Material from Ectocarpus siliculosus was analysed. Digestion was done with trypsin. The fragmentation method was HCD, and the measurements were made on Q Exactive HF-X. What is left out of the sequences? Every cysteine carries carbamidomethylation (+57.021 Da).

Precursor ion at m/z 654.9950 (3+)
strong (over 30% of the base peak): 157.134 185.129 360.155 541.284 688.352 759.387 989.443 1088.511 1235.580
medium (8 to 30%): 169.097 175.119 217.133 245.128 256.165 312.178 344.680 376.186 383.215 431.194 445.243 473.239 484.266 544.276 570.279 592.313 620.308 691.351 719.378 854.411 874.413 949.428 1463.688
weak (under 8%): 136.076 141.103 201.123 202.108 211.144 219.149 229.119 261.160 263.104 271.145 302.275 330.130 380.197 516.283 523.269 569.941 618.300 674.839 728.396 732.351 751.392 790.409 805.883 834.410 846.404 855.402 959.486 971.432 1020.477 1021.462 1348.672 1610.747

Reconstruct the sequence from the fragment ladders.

The precursor has m/z 654.9950 and charge 3+, which gives a neutral mass of 1961.963 Da.

y fragments, read from the C-terminus, starting with one water and one proton (19.018):
y1 175.119: +156.101 = R
y2 312.178: +137.059 = H
y3 383.215: +71.037 = A
y4 484.266: +101.051 = T
y5 541.284: +57.018 = G
y6 688.352: +147.068 = F
y7 759.387: +71.035 = A
y8 874.413: +115.026 = D
y9 989.443: +115.030 = a mass that would fit D
y10 1088.511: +99.068 = V
y11 1235.580: +147.069 = F
y12 1348.672: +113.092 = L/I
y13 1463.688: +115.016 = D
y14 1610.747: +147.059 = F
MH+ exceeds the last y ion by 352.22, corresponding to residues left unassigned

Starting from a proton (1.007), the b series reads from the N-terminus:
b2 185.129: +184.122 = a gap, perhaps A + L/I
b3 256.165: +71.036 = A
b(n) 728.396: +472.231 = residues left unassigned

b 256.165 plus y 1610.747 differs from the neutral mass plus two protons by 97.07 = P

These steps get as far as [184.122 Da]APFDLFV[115.030 Da]DAFGTAHR, leaving the gaps open. I and L are not distinguished.

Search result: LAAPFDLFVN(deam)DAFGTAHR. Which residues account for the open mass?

- LA: calculated 184.121, observed 184.122
- N(deam): calculated 115.027, observed 115.030
Calculated mass 1961.964 Da; observed 1961.963 Da.

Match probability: 0.99
Interpreted peaks:
175.119: y1
312.178: y2
383.215: y3
484.266: y4
541.284: y5
271.145: y5++
688.352: y6
344.680: y6++
759.387: y7
380.197: y7++
874.413: y8
989.443: y9
1088.511: y10
1235.580: y11
618.300: y11++
1348.672: y12
674.839: y12++
1463.688: y13
732.351: y13++
1610.747: y14
805.883: y14++
854.411: y15++
569.941: y15+++
185.129: b2
256.165: b3
728.396: b7
523.269: y5-H2O
971.432: y9-H2O
157.134: a2
141.103: internal-AP-CO
169.097: internal-AP
201.123: internal-DL-CO
217.133: internal-PF-CO
229.119: internal-DL
245.128: internal-PF
261.160: internal-LF
263.104: internal-FD
330.130: internal-VN(deam)D
360.155: internal-PFD
376.186: internal-FDL
431.194: internal-APFD
473.239: internal-PFDL
620.308: internal-PFDLF
719.378: internal-PFDLFV
570.279: y15+++ isotope